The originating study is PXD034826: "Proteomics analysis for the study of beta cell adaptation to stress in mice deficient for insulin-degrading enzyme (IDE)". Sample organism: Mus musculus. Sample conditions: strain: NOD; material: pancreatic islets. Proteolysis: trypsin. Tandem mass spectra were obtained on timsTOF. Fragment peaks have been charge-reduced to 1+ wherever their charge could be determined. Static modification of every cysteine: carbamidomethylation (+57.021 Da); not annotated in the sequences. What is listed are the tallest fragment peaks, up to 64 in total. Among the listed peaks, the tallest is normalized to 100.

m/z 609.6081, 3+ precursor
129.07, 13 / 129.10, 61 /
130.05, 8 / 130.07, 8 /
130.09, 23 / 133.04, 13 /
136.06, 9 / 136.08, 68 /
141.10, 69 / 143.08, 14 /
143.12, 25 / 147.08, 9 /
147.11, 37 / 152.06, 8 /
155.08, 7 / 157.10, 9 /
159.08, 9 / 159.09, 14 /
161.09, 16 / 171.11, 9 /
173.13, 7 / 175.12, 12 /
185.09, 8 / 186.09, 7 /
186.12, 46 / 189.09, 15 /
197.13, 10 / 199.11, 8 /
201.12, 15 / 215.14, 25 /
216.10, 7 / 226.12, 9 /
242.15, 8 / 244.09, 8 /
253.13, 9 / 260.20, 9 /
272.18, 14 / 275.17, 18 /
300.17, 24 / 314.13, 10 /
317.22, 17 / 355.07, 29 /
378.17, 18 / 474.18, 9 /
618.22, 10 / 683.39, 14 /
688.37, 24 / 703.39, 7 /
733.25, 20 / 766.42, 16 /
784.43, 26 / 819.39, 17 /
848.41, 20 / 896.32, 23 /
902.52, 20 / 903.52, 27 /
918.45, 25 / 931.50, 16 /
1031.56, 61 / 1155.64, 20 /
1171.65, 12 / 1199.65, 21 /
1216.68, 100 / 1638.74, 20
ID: TSLRPQTFYDGSHCSA
ID confidence: 90%
Calculated monoisotopic mass: 1825.8053 Da | Precursor mass error: -1.6 ppm | Matched intensity: 22% | Cleavages seen: 7 of 15 | Protein's organism: Mus musculus | Termini: one end was not made by the enzyme | Order taken from the database: T1-S2, L3-Q6, G11-S12, H13-A16
Peak assignments: 133.04: immonium C(cam) | 136.08: immonium Y | 159.08: y2-H2O | 161.09: a2 | 189.09: b2 | 474.18: y4 | 618.22: y6 | 683.39: b6 | 733.25: y7 | 766.42: b7-H2O | 784.43: b7 | 896.32: y8 | 931.50: b8 | 1638.74: y14